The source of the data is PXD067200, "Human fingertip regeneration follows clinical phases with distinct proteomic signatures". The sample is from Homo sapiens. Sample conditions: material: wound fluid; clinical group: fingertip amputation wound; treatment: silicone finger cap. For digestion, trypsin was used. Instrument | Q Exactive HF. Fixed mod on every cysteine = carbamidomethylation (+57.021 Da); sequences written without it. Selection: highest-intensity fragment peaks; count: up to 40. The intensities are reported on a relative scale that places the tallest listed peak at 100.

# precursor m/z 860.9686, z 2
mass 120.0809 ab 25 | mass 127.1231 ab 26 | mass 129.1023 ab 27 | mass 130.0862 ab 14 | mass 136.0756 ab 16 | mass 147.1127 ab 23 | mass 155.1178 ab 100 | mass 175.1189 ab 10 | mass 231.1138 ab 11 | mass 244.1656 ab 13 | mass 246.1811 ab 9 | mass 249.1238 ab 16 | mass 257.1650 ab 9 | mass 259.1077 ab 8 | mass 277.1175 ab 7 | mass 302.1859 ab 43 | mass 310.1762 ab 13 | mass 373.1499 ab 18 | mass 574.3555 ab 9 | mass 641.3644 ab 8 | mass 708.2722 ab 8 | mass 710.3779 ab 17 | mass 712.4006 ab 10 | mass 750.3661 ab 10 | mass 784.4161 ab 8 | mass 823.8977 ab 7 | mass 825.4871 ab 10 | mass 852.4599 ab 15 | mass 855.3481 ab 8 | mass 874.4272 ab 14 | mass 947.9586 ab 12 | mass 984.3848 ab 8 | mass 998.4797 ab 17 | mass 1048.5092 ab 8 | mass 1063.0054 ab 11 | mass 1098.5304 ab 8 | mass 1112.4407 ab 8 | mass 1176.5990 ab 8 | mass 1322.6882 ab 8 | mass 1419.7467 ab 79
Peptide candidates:
1. [+26.0157]-KFPSGTFEQVSQLVK, likely, 80%
Labelled peaks:
120.0809	immonium F
127.1231	a1
129.1023	y1-H2O
130.0862	y1-NH3
147.1127	y1
155.1178	b1
231.1138	int TF-H2O
246.1811	y2
249.1238	int TF
259.1077	int FE-H2O
277.1175	int FE
302.1859	b2
574.3555	y5
710.3779	y13^2
852.4599	parent-NH3^2
1048.5092	b9
1322.6882	y12
1419.7467	y13